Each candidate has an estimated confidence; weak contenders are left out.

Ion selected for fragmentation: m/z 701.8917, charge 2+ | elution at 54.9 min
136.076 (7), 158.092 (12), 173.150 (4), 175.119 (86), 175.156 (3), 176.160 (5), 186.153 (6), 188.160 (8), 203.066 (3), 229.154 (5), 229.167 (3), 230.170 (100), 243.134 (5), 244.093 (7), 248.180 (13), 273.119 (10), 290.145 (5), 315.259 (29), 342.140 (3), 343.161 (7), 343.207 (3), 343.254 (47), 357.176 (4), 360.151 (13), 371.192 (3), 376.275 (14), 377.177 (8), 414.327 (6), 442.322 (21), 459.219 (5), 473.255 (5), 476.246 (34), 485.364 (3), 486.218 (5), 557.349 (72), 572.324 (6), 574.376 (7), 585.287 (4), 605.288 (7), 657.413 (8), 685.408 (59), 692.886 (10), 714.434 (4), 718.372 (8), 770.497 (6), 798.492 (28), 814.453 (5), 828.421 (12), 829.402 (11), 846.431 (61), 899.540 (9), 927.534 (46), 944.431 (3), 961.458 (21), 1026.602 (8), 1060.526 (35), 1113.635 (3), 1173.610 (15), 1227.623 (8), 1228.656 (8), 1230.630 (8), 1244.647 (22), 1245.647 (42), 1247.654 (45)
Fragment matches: 158.092 -> y1-NH3, 175.119 -> y1, 203.066 -> int. SD, 230.170 -> cleaved tag, 243.134 -> int. LE, 244.093 -> int. DQ, 273.119 -> y2-NH3, 290.145 -> y2, 315.259 -> a1, 343.161 -> int. VDQ, 343.254 -> b1, 357.176 -> int. DQL, 360.151 -> y3-NH3, 371.192 -> int. QLE, 377.177 -> y3, 414.327 -> a2, 442.322 -> b2, 459.219 -> y4-NH3, 476.246 -> y4, 486.218 -> int. DQLE, 557.349 -> b3, 605.288 -> y5, 657.413 -> a4, 685.408 -> b4, 692.886 -> precursor-H2O(2+), 718.372 -> y6, 770.497 -> a5, 798.492 -> b5, 828.421 -> y7-H2O, 829.402 -> y7-NH3, 846.431 -> y7, 899.540 -> a6, 927.534 -> b6, 944.431 -> y8-NH3, 961.458 -> y8, 1026.602 -> b7, 1060.526 -> y9, 1113.635 -> b8, 1228.656 -> b9
Interpretation: (+229.16)-LVDQLEVSDR
Certainty: almost certain
Modifications: a TMT 6/10/11-plex tag on the N-terminus | Formula: C57[13C]4H104N15[15N]O21 | Precursor mass error: +1.6 ppm | Cleavages seen: 9 of 9 | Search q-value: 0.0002 | Organism: Drosophila melanogaster | Neutral mass: 1401.769 Da | Order not shown by the fragments: none

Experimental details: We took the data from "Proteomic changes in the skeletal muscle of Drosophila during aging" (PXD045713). Source organism: Drosophila melanogaster. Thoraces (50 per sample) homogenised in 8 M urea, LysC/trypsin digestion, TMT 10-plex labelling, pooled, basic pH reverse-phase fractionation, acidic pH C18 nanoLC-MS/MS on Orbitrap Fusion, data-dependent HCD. Sample details: run type: fraction series; strain: w1118; material: thorax (skeletal muscle), male; mixed conditions: age 1 week and 8 weeks; fraction: 11. Protease: trypsin. For these measurements the instrument was Orbitrap Fusion and fragmentation was done by HCD.